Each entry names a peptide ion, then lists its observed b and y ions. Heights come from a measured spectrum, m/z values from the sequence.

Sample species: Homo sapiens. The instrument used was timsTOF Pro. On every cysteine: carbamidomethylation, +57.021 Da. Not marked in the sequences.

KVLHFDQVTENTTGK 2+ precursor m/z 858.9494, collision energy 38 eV
305.182 72 y3
341.255 58 b3
406.230 70 y4
478.314 65 b4
520.273 39 y5
625.382 38 b5
649.315 32 y6
740.409 68 b6
750.363 44 y7
849.431 69 y8
868.468 65 b7
967.536 100 b8
977.490 17 y9
1068.584 30 b9
1092.517 15 y10
1197.626 62 b10
1239.585 34 y11
1513.765 49 b13

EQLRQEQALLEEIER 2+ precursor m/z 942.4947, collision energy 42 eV
258.108 97 b2
417.246 84 y3
527.294 41 b4
546.288 33 y4
655.352 81 b5
675.331 39 y5
784.395 33 b6
788.415 100 y6
912.453 39 b7
972.536 69 y8
1096.575 31 b9
1100.595 19 y9
1357.696 41 y11

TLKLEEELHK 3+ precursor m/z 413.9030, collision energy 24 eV
284.172 53 y2
293.184 66 b5(2+)
343.234 66 b3
397.256 45 y3
456.318 71 b4
513.285 78 y8(2+)
526.298 82 y4
585.361 27 b5
655.341 45 y5
714.403 100 b6
784.384 13 y6
843.446 14 b7
897.468 72 y7
1025.563 51 y8

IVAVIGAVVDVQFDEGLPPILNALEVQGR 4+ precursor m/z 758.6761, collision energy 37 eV
213.160 56 b2
284.197 66 b3
360.199 71 y3
383.265 12 b4
459.267 90 y4
496.349 26 b5
500.283 45 y9(2+)
553.371 11 b6
588.310 46 y5
653.878 100 y12(2+)
701.394 27 y6
723.476 38 b8
772.431 43 y7
822.545 11 b9
937.572 38 b10
1209.695 12 y11

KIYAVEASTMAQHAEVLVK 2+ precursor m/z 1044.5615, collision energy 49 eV
359.265 85 y3
405.250 31 b3
458.334 24 y4
476.287 48 b4
575.355 41 b5
587.376 30 y5
658.413 100 y6
704.398 32 b6
775.435 33 b7
795.472 11 y7
862.467 24 b8
923.531 14 y8
963.515 11 b9
994.568 37 y9
1125.609 25 y10
1165.592 14 b11
1226.656 24 y11
1313.688 13 y12
1513.768 45 y14

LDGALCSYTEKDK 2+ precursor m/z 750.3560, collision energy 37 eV
229.118 21 b2
262.140 54 y2
286.140 55 b3
357.177 61 b4
390.235 100 y3
470.261 15 b5
519.277 51 y4
620.325 34 y5
630.292 8 b6
717.324 30 b7
783.388 9 y6
870.420 97 y7
880.387 27 b8
1030.451 63 y8
1110.477 15 b10
1143.535 16 y9
1271.594 33 y11
1386.621 18 y12

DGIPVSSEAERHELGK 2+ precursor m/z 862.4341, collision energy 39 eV
286.140 100 b3
317.218 69 y3
446.261 100 y4
482.261 61 b5
569.293 70 b6
656.325 19 b7
739.421 72 y6
856.405 98 b9
1068.543 61 y9
1155.575 19 y10

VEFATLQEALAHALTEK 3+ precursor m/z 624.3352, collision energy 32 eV
229.118 100 b2
276.155 34 y2
349.695 53 y6(2+)
376.187 67 b3
377.203 42 y3
385.214 29 y7(2+)
441.756 21 y8(2+)
447.224 18 b4
477.274 42 y9(2+)
490.287 40 y4
541.796 54 y10(2+)
548.271 18 b5
561.324 67 y5
605.825 95 y11(2+)
661.356 18 b6
662.367 46 y12(2+)
691.359 22 b13(2+)
698.383 60 y6
712.891 81 y13(2+)
748.409 28 y14(2+)
769.420 84 y7
789.414 5 b7
798.425 9 b15(2+)
821.944 73 y15(2+)
882.504 40 y8
886.465 39 y16(2+)
918.457 9 b8
953.541 42 y9
989.494 4 b9
1082.584 52 y10
1210.643 10 y11
1323.727 23 y12
1424.774 4 y13

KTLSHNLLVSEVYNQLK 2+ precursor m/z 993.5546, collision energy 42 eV
430.266 29 b4
502.298 53 y4
567.325 100 b5
665.362 14 y5
681.368 30 b6
764.430 58 y6
794.452 77 b7
893.473 27 y7
907.536 60 b8
980.505 29 y8
1006.604 14 b9
1192.657 43 y10
1222.679 16 b11

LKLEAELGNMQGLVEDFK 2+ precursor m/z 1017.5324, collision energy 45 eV
538.251 100 y4
555.350 68 b5
637.319 100 y5
684.393 43 b6
797.477 18 b7
807.425 77 y7
854.498 55 b8
935.483 43 y8
1099.582 71 b10
1237.588 18 y11
1479.715 66 y13

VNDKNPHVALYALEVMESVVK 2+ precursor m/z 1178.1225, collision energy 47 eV
329.146 52 b3
432.282 37 y4
457.241 37 b4
561.324 69 y5
571.283 64 b5
668.336 52 b6
692.365 96 y6
791.433 100 y7
904.464 75 b8

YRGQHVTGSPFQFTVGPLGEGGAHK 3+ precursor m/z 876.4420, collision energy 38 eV
321.659 59 b5(2+)
371.193 56 b6(2+)
421.717 61 b7(2+)
433.230 42 y9(2+)
450.228 59 b8(2+)
461.741 78 y10(2+)
469.252 53 y5
493.744 56 b9(2+)
505.252 11 b4
511.275 29 y11(2+)
561.799 63 y12(2+)
615.804 90 b11(2+)
635.333 65 y13(2+)
642.311 77 b5
655.316 48 y7
679.834 85 b12(2+)
699.362 26 y14(2+)
741.379 52 b6
753.368 100 b13(2+)
803.892 45 b14(2+)
821.423 57 y16(2+)
842.427 29 b7
853.426 36 b15(2+)
864.939 27 y17(2+)
865.453 69 y9
881.937 77 b16(2+)
899.448 10 b8
922.474 34 y10
943.973 24 y19(2+)
986.480 32 b9
987.005 69 b18(2+)
1021.543 42 y11
1108.548 39 b21(2+)
1122.590 24 y12
1154.577 30 y23(2+)
1172.577 40 b23(2+)
1269.659 30 y13

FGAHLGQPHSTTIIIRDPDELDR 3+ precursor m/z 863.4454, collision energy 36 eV
403.230 48 y3
413.193 37 b4
526.277 58 b5
532.273 38 y4
583.299 57 b6
711.357 25 b7
728.394 58 y12(2+)
744.352 100 y6
822.434 13 y14(2+)
865.478 34 b16(2+)
890.963 34 y15(2+)
922.992 9 b17(2+)
939.489 70 y16(2+)
945.469 27 b9
1003.519 25 y17(2+)
1029.032 23 b19(2+)
1032.029 42 y18(2+)
1032.501 43 b10
1088.572 71 y19(2+)
1093.553 71 b20(2+)
1133.549 9 b11
1207.609 26 b22(2+)